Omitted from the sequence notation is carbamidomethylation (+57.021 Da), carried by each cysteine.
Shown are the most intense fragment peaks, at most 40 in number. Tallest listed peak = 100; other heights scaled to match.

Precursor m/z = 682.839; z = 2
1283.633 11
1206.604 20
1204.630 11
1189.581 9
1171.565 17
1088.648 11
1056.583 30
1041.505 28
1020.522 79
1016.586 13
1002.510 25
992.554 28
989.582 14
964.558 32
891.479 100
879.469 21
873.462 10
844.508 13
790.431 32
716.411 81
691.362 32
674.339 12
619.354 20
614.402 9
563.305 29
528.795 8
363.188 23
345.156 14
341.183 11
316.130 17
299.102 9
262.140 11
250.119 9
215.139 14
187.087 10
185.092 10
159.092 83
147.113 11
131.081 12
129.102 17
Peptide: SAWETVQSLSEK (0.99)
Modifications: none | Calculated mass: 1363.6620 Da | Matched intensity: 56% | Backbone bonds with an ion: 8 of 11 | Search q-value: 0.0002 | Organism: Trichoplusia ni
Assignments: y1-H2O at 129.10, a2 at 131.08, y1 at 147.11, imm(W) at 159.09, int(WE) at 316.13, b3 at 345.16, y3 at 363.19, y5 at 563.31, y6-NH3 at 674.34, y6 at 691.36, y7 at 790.43, y8-H2O at 873.46, y8 at 891.48, y9-H2O at 1002.51, y9 at 1020.52, y10-NH3 at 1189.58, y10 at 1206.60

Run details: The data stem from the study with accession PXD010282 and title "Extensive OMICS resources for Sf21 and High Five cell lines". Species in the dataset: Spodoptera frugiperda and Trichoplusia ni. Conditions of this sample: strain: High Five; material: cells; extract: tryptic peptides, high pH reversed-phase prefractionated; method: MaxQuant Andromeda peak list, HCD FTMS. Peptides were produced with trypsin as the protease. The software merged each recognised isotope cluster into one peak at charge 1.